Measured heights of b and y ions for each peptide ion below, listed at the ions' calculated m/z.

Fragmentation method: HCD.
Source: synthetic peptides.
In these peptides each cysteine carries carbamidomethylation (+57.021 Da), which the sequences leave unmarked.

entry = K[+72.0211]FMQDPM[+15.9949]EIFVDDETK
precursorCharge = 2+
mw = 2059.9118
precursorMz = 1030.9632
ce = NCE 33
peak         m/e          I            assignment
---------------------------------------------------
1            147.11       12           y1
2            248.16       21           y2
3            348.19       100          b2
4            377.20       11           y3
5            479.23       72           b3
6            492.23       24           y4
7            607.26       42           y5
8            670.31       15           y11 2+
9            706.33       32           y6
10           722.32       19           b5
11           853.39       70           y7
12           966.48       24           y8
13           1095.52      13           y9
14           1208.53      3            b9
15           1242.56      5            y10
16           1339.61      55           y11
17           1454.64      13           y12
18           1713.73      5            y14
19           1860.80      3            y15

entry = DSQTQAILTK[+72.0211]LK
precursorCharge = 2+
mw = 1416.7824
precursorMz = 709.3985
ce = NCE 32
peak         m/e          I            assignment
---------------------------------------------------
1            147.11       39           y1
2            203.07       21           b2
3            260.20       45           y2
4            331.12       16           b3
5            432.17       30           b4
6            460.31       38           y3
7            560.23       4            b5
8            561.36       78           y4
9            631.27       15           b6
10           674.44       63           y5
11           744.35       8            b7
12           787.53       56           y6
13           857.44       1            b8
14           858.57       100          y7
15           958.48       1            b9
16           986.62       45           y8
17           1087.67      59           y9
18           1215.73      3            y10

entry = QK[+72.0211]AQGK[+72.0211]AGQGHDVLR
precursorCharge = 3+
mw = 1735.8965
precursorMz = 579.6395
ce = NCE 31
peak         m/e          I            assignment
---------------------------------------------------
1            175.12       51           y1
2            288.20       19           y2
3            320.18       21           y5 2+
4            329.18       49           b2
5            348.69       17           y6 2+
6            387.27       34           y3
7            393.21       10           b6 2+
8            400.22       30           b3
9            412.72       8            y7 2+
10           441.23       49           y8 2+
11           457.24       16           b8 2+
12           476.75       68           y9 2+
13           502.30       36           y4
14           528.28       5            b4
15           576.81       25           y10 2+
16           605.32       100          y11 2+
17           618.31       1            b11 2+
18           639.36       26           y5
19           669.35       18           y12 2+
20           675.82       4            b12 2+
21           696.38       85           y6
22           704.87       66           y13 2+
23           781.90       1            b14 2+
24           785.42       3            b6
25           804.93       5            y14 2+
26           824.44       15           y7
27           856.45       1            b7
28           881.46       77           y8
29           913.47       2            b8
30           952.50       66           y9
31           1098.55      1            b10
32           1152.61      2            y10
33           1209.63      18           y11
34           1337.69      1            y12
35           1408.73      1            y13

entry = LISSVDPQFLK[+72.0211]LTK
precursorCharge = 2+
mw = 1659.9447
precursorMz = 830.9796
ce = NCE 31
peak         m/e          I            assignment
---------------------------------------------------
1            147.11       11           y1
2            227.18       69           b2
3            248.16       6            y2
4            314.21       34           b3
5            361.24       13           y3
6            401.24       11           b4
7            500.31       8            b5
8            523.82       22           y8 2+
9            561.36       23           y4
10           581.33       10           y9 2+
11           615.33       5            b6
12           674.44       9            y5
13           707.40       5            b12 2+
14           717.90       6            y12 2+
15           821.51       13           y6
16           840.45       1            b8
17           949.57       7            y7
18           987.51       1            b9
19           1046.62      100          y8
20           1100.60      1            b10
21           1161.65      53           y9
22           1260.72      19           y10
23           1347.75      1            y11
24           1434.78      53           y12
25           1514.85      1            b13

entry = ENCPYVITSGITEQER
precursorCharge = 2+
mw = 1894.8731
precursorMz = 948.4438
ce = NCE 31
peak         m/e          I            assignment
---------------------------------------------------
1            175.12       46           y1
2            244.09       25           b2
3            304.16       8            y2
4            404.12       43           b3
5            432.22       19           y3
6            501.18       4            b4
7            561.26       22           y4
8            567.29       2            y10 2+
9            662.31       38           y5
10           664.24       2            b5
11           763.31       12           b6
12           775.39       6            y6
13           826.90       3            y14 2+
14           832.42       33           y7
15           919.45       44           y8
16           1020.50      88           y9
17           1133.58      100          y10
18           1232.65      33           y11
19           1395.71      6            y12
20           1492.76      56           y13
21           1652.79      1            y14

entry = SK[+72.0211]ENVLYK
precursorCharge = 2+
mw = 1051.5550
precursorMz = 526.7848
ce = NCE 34
peak         m/e          I            assignment
---------------------------------------------------
1            147.11       32           y1
2            288.16       40           b2
3            310.18       54           y2
4            417.20       11           b3
5            423.26       28           y3
6            483.27       14           y7 2+
7            522.33       8            y4
8            531.24       9            b4
9            630.31       16           b5
10           636.37       24           y5
11           743.39       4            b6
12           765.41       100          y6
13           906.46       1            b7
14           965.53       7            y7

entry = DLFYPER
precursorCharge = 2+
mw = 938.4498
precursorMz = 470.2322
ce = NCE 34
peak         m/e          I            assignment
---------------------------------------------------
1            175.12       48           y1
2            229.12       32           b2
3            282.64       1            y4 2+
4            304.16       5            y2
5            376.19       3            b3
6            401.21       76           y3
7            564.28       67           y4
8            711.35       100          y5

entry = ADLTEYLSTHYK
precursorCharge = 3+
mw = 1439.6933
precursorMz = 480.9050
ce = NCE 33
peak         m/e          I            assignment
---------------------------------------------------
1            147.11       15           y1
2            187.07       38           b2
3            300.16       5            b3
4            310.18       26           y2
5            318.16       4            y5 2+
6            374.70       4            y6 2+
7            401.20       4            b4
8            447.24       36           y3
9            456.23       5            y7 2+
10           520.76       2            y8 2+
11           530.25       2            b5
12           548.28       23           y4
13           566.27       1            b10 2+
14           571.28       4            y9 2+
15           627.82       2            y10 2+
16           635.31       100          y5
17           685.34       2            y11 2+
18           748.40       63           y6
19           911.46       76           y7
20           1040.50      33           y8
21           1141.55      23           y9

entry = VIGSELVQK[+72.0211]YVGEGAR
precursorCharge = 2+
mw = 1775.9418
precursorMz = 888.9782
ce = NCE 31
peak         m/e          I            assignment
---------------------------------------------------
1            175.12       100          y1
2            213.16       34           b2
3            246.16       2            y2
4            270.18       20           b3
5            303.18       35           y3
6            432.22       8            y4
7            486.26       18           b5
8            489.24       54           y5
9            588.31       26           y6
10           595.33       3            b10 2+
11           599.34       24           b6
12           751.37       59           y7
13           754.39       5            y13 2+
14           826.47       2            b8
15           951.49       43           y8
16           1079.55      80           y9
17           1178.62      57           y10
18           1189.65      1            b10
19           1291.70      24           y11
20           1420.74      7            y12
21           1507.78      9            y13
22           1564.80      22           y14

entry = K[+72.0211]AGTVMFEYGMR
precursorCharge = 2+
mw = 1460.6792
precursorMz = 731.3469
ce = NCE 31
peak         m/e          I            assignment
---------------------------------------------------
1            175.12       100          y1
2            272.16       43           b2
3            329.18       52           b3
4            363.18       12           y3
5            430.23       3            b4
6            516.74       3            y8 2+
7            526.24       13           y4
8            529.30       6            b5
9            578.77       7            b10 2+
10           655.29       14           y5
11           660.34       15           b6
12           802.36       20           y6
13           807.41       2            b7
14           933.40       35           y7
15           936.45       4            b8
16           1032.46      4            y8
17           1133.51      1            y9
18           1156.53      1            b10
19           1190.53      35           y10
20           1261.57      25           y11
21           1287.57      3            b11

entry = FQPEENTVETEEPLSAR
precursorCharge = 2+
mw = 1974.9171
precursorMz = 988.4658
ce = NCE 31
peak         m/e          I            assignment
---------------------------------------------------
1            175.12       53           y1
2            246.16       9            y2
3            276.13       69           b2
4            333.19       21           y3
5            446.27       6            y4
6            543.32       69           y5
7            631.27       5            b5
8            672.37       12           y6
9            801.41       47           y7
10           846.36       1            b7
11           850.90       33           y15 2+
12           902.46       50           y8
13           945.43       11           b8
14           1031.50      100          y9
15           1130.57      38           y10
16           1231.62      18           y11
17           1345.66      47           y12
18           1433.61      6            b12
19           1474.70      22           y13
20           1603.74      2            y14
21           1700.80      41           y15

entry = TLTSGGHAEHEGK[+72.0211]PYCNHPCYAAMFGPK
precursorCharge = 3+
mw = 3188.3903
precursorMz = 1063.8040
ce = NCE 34
peak         m/e          I            assignment
---------------------------------------------------
1            147.11       15           y1
2            215.14       40           b2
3            244.17       85           y2
4            301.19       100          y3
5            448.26       58           y4
6            579.30       33           y5
7            650.33       19           y6
8            654.32       30           b7
9            689.32       13           b13 2+
10           721.37       21           y7
11           725.36       25           b8
12           854.40       47           b9
13           884.43       28           y8
14           991.46       22           b10
15           1120.50      25           b11
16           1177.52      16           b12
17           1377.64      65           b13

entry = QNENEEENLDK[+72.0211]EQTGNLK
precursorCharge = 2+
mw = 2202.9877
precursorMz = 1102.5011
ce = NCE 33
peak         m/e          I            assignment
---------------------------------------------------
1            147.11       27           y1
2            243.11       24           b2
3            260.20       17           y2
4            372.15       21           b3
5            431.26       77           y4
6            532.31       100          y5
7            660.37       46           y6
8            789.41       72           y7
9            989.53       82           y8
10           1104.55      90           y9
11           1217.64      46           y10
12           1331.68      69           y11
13           1460.72      42           y12
14           1589.77      40           y13

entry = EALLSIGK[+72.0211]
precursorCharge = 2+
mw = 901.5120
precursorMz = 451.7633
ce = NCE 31
peak         m/e          I            assignment
---------------------------------------------------
1            201.09       20           b2
2            219.13       30           y1
3            276.16       100          y2
4            314.17       19           b3
5            351.72       1            y6 2+
6            389.24       9            y3
7            427.26       5            b4
8            476.27       11           y4
9            514.29       5            b5
10           589.36       3            y5
11           627.37       2            b6
12           773.48       1            y7